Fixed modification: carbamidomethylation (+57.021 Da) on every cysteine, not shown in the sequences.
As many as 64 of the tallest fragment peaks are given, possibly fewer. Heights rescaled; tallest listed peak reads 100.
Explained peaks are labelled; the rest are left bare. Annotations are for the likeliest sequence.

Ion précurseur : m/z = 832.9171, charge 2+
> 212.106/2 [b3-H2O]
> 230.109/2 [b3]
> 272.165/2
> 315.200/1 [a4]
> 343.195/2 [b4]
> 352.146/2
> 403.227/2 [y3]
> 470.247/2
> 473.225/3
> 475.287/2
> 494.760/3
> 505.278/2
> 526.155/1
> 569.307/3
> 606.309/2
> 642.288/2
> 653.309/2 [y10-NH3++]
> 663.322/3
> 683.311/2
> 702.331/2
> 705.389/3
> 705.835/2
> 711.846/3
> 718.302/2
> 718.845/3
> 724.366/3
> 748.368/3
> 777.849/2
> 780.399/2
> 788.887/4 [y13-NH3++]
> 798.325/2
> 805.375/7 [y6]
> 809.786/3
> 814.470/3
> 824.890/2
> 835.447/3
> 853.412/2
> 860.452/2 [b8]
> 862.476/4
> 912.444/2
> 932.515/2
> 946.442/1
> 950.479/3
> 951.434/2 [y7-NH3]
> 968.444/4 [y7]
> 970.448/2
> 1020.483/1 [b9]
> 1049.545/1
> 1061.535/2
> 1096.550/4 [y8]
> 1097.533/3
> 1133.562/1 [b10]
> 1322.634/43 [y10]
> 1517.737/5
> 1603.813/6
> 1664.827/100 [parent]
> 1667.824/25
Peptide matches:
1. ATGLPEKYCIEVER (firm)
Modifications: only the fixed ones; Calculated mass: 1663.8240 Da; Error: -2.6 ppm; Intensity explained: 59%; Backbone bonds with an ion: 8 of 13; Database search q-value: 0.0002; Species: Mus musculus; Neutral mass: 1663.820 Da

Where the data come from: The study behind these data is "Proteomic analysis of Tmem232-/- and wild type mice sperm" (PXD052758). The sample under study is from Mus musculus. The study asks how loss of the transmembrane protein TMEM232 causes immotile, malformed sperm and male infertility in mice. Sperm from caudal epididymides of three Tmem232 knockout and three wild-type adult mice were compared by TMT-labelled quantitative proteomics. Experimental condition: material: sperm from caudal epididymis; time: 8 weeks old; multiplexed genotypes: Tmem232 knockout and wild type. Protein cleavage by trypsin. Instrument = timsTOF Pro. Fragment peaks have been charge-reduced to 1+ wherever their charge could be determined.